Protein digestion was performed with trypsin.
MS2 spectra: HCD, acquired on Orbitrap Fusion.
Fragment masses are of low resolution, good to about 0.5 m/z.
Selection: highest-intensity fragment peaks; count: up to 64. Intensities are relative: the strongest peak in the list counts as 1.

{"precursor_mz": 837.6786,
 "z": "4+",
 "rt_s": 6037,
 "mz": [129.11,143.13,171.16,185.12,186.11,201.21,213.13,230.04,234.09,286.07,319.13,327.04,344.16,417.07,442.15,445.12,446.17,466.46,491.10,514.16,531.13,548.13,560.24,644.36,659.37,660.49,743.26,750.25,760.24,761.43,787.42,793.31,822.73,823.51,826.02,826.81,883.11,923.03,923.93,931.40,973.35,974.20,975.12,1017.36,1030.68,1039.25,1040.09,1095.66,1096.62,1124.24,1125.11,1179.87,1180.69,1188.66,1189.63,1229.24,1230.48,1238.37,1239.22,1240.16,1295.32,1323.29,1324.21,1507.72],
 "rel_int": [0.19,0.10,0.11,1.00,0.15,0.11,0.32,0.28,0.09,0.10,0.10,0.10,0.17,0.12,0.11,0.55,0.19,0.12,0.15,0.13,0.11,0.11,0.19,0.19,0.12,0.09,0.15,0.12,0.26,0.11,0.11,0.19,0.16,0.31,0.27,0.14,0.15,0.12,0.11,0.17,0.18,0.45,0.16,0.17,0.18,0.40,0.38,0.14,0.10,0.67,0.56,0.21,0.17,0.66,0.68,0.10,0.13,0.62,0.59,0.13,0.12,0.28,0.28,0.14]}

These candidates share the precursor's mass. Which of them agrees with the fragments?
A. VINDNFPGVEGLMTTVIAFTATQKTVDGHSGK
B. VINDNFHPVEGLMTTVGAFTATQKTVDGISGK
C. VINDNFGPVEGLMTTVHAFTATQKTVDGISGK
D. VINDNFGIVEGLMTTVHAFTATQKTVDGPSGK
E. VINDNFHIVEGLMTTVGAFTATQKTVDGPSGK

D
b and y ions with a match: 8 for A, 6 for B, 6 for C, 20 for D and 14 for E.

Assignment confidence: almost certain
Peak annotations:
ion	m/z
y5	445.12
y6	560.24
y7	659.37
y15	1507.72
y16 2+	822.73
y18 2+	923.03
y19 2+	973.35
y20 2+	1039.25
y21 2+	1095.66
y22 2+	1124.24
y24 2+	1238.37
y24 3+	826.02
y26 2+	1323.29
b2	213.13
b3	327.04
b4	442.15
b23 2+	1230.48
y1-H2O	129.11
y24-H2O 2+	1229.24
a2	185.12
b7-NH3 or y8-NH3	743.26
y8 or b7	760.24
y12 or y23 2+	1188.66
y5 iso1	446.17